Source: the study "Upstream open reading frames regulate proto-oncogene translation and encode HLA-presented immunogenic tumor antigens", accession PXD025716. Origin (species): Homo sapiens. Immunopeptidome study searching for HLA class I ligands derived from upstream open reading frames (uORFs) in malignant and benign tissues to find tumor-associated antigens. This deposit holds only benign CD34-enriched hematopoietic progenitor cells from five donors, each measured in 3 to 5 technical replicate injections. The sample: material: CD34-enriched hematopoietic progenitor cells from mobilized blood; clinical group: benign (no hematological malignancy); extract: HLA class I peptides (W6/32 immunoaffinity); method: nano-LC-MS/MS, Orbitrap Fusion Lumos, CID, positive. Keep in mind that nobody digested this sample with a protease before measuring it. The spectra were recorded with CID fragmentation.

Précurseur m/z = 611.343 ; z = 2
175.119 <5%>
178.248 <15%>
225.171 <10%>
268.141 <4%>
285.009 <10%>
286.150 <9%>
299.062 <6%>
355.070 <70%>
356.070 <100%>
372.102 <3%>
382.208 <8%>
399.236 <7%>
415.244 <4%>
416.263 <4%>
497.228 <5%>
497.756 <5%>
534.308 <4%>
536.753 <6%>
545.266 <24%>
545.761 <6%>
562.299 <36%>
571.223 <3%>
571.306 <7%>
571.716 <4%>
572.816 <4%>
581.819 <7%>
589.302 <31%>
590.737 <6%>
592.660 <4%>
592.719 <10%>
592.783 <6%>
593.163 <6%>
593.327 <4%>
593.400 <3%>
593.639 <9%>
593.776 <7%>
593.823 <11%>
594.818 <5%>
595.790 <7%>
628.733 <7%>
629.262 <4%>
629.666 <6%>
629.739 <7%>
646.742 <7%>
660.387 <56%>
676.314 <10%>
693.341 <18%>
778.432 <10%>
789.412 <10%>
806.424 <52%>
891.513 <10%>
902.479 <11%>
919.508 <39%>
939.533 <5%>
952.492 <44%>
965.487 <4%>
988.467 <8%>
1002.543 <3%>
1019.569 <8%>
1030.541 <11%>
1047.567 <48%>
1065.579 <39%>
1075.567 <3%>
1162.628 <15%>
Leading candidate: RLYEMILQR
Probability correct: 99%
Other contenders: none
Formula: C54H92N16O14S; Cleavages seen: 7 of 8; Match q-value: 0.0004; Protein match: Protein FAM124B (FAM124B, Q9H5Z6); Protein's organism: Homo sapiens; Observed mass: 1220.671 Da; Stretches of unproven order: Y3-E4
Ions assigned:
ion	m/z
y1+	175.119
y3+	416.263
y5+	660.387
y7+	952.492
y8+	1065.579
b4+	562.299
b5+	693.341
b6+	806.424
b7+	919.508
b8+	1047.567
y2-NH3+	286.150
y3-NH3+	399.236
b3-H2O+	415.244
b5-NH3+	676.314
b7-NH3+	902.479
b8-NH3+	1030.541
a4+	534.308
a6+	778.432
a7+	891.513
a8+	1019.569